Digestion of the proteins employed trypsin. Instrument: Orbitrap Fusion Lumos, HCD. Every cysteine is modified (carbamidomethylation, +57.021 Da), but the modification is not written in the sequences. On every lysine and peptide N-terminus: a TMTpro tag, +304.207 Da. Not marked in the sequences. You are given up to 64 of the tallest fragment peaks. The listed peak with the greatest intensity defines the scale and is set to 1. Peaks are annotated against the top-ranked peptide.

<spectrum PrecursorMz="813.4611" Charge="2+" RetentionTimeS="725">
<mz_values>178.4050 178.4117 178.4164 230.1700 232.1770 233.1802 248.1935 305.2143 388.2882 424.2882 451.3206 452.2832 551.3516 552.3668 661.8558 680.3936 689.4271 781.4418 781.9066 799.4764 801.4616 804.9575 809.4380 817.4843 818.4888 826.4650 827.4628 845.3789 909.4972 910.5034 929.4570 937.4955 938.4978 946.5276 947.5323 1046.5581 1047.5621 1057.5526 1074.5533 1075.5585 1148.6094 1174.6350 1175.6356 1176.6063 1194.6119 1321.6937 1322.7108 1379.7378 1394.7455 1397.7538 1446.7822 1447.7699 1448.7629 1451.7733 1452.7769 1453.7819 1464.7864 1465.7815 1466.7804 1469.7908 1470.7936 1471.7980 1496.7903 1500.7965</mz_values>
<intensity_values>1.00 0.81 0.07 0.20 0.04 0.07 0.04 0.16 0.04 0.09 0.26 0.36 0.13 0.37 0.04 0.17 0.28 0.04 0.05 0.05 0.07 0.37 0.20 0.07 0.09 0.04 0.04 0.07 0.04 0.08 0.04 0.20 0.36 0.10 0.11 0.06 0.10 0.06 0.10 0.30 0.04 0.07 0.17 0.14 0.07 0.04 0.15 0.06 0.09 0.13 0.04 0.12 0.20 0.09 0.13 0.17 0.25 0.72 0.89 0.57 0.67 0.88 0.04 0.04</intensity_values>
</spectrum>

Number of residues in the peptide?
Residues: 8.

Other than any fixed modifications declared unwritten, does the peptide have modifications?
No.

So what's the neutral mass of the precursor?
That works out to 1624.908 Da: (m/z − 1.00728) × 2.

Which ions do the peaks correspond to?
451.3206 is y1 | 552.3668 is y2 | 689.4271 is y3 | 817.4843 is y4 | 946.5276 is y5 | 1174.6350 is y7 | 452.2832 is b1 | 551.3516 is b2 | 680.3936 is b3 | 809.4380 is b4 | 937.4955 is b5 | 1074.5533 is b6 | 799.4764 is y4-18 | 1057.5526 is y6-18 | 424.2882 is a1 | 781.4418 is a4 | 909.4972 is a5 | 1046.5581 is a6 | 305.2143 is intact tag | 947.5323 is y5 iso1

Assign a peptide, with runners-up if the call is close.
FVEEQHTK
Confidence in the match: almost certain
Also possible: nothing close